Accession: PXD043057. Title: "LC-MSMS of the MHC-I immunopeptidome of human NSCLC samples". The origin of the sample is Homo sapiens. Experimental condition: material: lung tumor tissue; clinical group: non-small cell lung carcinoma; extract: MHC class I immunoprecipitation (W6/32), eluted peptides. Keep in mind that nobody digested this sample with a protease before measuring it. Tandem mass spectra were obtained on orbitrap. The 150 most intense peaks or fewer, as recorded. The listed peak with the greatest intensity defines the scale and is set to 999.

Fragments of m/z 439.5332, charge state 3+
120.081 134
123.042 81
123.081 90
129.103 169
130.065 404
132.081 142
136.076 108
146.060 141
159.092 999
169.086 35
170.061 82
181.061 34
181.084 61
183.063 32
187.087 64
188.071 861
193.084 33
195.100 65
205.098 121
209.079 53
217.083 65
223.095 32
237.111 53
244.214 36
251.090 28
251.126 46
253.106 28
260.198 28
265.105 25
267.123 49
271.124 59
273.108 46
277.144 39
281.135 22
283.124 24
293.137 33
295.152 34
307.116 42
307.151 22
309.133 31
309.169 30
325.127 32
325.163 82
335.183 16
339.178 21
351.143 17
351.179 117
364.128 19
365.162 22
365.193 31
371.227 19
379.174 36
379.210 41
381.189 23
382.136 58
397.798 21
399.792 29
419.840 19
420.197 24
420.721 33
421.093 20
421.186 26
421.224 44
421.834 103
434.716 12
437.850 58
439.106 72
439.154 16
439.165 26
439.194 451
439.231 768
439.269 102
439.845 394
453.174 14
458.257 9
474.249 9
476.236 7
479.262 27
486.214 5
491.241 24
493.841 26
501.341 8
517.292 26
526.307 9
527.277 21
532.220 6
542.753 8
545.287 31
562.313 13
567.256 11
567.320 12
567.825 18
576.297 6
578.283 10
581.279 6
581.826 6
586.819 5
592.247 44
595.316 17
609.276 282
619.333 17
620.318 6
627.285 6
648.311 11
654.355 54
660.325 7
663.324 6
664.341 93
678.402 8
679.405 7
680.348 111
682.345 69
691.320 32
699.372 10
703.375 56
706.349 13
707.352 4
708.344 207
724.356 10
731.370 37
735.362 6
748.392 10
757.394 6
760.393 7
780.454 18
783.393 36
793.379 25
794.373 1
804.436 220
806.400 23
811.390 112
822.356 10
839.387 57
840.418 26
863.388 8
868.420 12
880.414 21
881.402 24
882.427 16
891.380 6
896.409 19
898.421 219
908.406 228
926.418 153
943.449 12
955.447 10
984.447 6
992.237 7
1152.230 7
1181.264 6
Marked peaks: y1 = 205.098, b3 = 382.136, b4 = 453.174, b5 = 609.276, b6 = 708.344, b7 = 839.387, b7(2+) = 420.197, b8 = 926.418, y1-H2O = 187.087, b3-H2O = 364.128, b5-NH3 = 592.247, b6-NH3 = 691.320, b7-NH3 = 822.356, b8-H2O = 908.406, a2 = 217.083, a5 = 581.279, a6 = 680.348, a7 = 811.390, a8 = 898.421, int(ARVM) = 458.257, int(RVMS) = 474.249, imm. W = 159.092
Peptide call: DEHARVMSWW, probability 99%
Molecular formula: C59H81N17O16S; Calculated mass: 1315.5768 Da; Matched intensity: 29%; Bond coverage: 7 of 9; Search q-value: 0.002; Species: Homo sapiens